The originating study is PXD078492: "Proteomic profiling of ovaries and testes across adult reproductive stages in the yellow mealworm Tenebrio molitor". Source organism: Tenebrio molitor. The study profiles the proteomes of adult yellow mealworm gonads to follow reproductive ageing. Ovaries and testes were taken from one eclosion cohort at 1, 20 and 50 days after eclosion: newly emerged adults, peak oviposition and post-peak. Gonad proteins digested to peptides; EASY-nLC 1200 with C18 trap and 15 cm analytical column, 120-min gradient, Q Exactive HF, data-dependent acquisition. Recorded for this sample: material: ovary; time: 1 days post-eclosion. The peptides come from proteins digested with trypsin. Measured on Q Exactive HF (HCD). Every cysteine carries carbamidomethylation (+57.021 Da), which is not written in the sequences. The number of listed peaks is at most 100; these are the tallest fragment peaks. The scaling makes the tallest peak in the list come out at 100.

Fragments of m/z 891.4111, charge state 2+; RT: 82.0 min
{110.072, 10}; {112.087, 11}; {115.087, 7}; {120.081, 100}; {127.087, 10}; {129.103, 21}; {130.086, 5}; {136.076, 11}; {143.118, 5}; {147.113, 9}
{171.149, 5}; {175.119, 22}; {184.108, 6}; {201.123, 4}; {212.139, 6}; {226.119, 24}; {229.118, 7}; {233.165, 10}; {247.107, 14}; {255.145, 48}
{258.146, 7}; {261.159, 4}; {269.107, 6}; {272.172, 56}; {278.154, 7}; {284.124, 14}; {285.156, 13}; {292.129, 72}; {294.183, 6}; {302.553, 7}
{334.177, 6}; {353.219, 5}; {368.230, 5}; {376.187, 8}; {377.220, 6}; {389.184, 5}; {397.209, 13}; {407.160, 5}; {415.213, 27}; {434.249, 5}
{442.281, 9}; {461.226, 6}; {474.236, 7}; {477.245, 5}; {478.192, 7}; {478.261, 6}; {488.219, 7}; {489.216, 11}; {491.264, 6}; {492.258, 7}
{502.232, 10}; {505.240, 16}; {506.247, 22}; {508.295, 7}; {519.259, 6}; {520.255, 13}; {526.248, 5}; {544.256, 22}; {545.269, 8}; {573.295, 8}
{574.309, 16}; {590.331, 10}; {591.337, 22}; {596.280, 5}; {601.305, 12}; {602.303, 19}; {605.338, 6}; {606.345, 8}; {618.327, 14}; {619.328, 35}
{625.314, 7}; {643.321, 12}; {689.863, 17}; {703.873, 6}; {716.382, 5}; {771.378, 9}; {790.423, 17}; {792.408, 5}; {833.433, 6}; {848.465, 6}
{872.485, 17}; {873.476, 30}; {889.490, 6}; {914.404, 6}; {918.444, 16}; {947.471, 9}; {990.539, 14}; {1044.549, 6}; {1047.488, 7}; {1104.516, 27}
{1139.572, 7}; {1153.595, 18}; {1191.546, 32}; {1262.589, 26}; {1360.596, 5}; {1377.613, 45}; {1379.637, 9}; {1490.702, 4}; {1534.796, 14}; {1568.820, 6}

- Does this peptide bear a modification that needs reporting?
  Nope.

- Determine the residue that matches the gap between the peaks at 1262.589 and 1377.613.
  They sit 115.024 apart, and that matches aspartate (D) (residue mass 115.027).

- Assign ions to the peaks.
  147.113  y1
278.154  y2
415.213  y3
544.256  y4
643.321  y5
771.378  y6
918.444  y7
1047.488  y8
1104.516  y9
1191.546  y10
596.280  y10++
1262.589  y11
1377.613  y12
1490.702  y13
292.129  b3
129.103  y1-H2O
130.086  y1-NH3
526.248  y4-H2O
625.314  y5-H2O
1360.596  y12-NH3
502.232  b5-H2O
376.187  internal-FID
110.072  imm(H)
120.081  imm(F)

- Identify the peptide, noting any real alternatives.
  {"SGFIDASGEFQVEHMK": "almost certain"}

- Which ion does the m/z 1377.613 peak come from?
  m/z: 1377.613 | Ion: y12 | Description: the last 12 residues (DASGEFQVEHMK), charge 1+

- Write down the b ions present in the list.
  b3.